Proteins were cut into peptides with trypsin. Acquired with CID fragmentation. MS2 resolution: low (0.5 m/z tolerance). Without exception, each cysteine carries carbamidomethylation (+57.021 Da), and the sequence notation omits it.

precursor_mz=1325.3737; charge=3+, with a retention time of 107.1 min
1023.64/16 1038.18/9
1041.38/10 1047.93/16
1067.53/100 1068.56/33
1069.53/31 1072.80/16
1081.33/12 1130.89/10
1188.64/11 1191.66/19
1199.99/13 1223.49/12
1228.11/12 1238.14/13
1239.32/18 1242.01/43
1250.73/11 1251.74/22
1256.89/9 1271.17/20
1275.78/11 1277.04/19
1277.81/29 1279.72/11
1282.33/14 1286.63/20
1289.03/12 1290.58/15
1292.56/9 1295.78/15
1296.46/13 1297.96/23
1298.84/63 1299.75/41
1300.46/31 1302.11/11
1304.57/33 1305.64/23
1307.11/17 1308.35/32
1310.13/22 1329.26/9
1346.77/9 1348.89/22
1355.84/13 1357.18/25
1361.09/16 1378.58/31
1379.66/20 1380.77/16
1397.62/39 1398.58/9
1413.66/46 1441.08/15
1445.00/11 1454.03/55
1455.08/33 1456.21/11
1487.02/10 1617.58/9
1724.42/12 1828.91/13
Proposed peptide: unknown
Measured neutral mass: 3973.099 Da